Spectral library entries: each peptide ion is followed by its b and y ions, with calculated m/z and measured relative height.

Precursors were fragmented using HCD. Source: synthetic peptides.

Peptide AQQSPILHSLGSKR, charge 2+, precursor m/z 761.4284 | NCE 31
175.119 : 310 = y1
200.103 : 440 = b2
303.214 : 30 = y2
328.162 : 230 = b3
390.246 : 30 = y3
392.725 : 30 = y7++
415.194 : 190 = b4
447.267 : 130 = y4
449.267 : 50 = y8++
505.809 : 20 = y9++
512.246 : 30 = b5
554.335 : 440 = y10++
560.352 : 100 = y5
597.851 : 260 = y11++
625.330 : 50 = b6
647.383 : 460 = y6
661.881 : 280 = y12++
725.910 : 70 = y13++
738.414 : 70 = b7
784.442 : 580 = y7
875.473 : 130 = b8
897.526 : 310 = y8
962.505 : 50 = b9
1010.611 : 80 = y9
1075.589 : 30 = b10
1107.663 : 1000 = y10
1132.611 : 30 = b11
1194.695 : 450 = y11
1322.754 : 240 = y12
1347.738 : 60 = b13

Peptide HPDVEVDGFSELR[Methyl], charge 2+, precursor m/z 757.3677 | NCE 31
189.135 : 240 = y1
235.119 : 1000 = b2
302.219 : 330 = y2
350.146 : 30 = b3
449.214 : 30 = b4
542.241 : 40 = b10++
665.362 : 40 = y5
688.838 : 570 = y12++
722.383 : 680 = y6
792.352 : 100 = b7
837.410 : 380 = y7
936.479 : 350 = y8
1065.521 : 410 = y9
1164.589 : 510 = y10
1212.517 : 50 = b11
1279.616 : 670 = y11
1376.669 : 600 = y12

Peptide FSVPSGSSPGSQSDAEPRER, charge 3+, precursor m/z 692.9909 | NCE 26
235.108 : 60 = b2
334.176 : 20 = b3
379.201 : 10 = y6++
557.315 : 10 = y4
664.813 : 60 = y12++
708.329 : 30 = y13++
751.845 : 30 = y14++
757.395 : 10 = y6
780.356 : 90 = y15++
823.872 : 110 = y16++
872.398 : 1000 = y17++
921.932 : 30 = y18++
965.448 : 20 = y19++

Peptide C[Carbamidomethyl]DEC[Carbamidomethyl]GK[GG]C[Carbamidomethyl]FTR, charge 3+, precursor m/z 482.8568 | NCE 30
175.119 : 200 = y1
276.065 : 140 = b2
276.167 : 240 = y2
292.136 : 70 = y4++
405.107 : 170 = b3
413.205 : 90 = y5++
423.235 : 490 = y3
441.716 : 60 = y6++
521.732 : 110 = y7++
565.138 : 110 = b4
583.266 : 1000 = y4
622.160 : 70 = b5
643.766 : 60 = y9++
825.404 : 60 = y5
882.425 : 70 = y6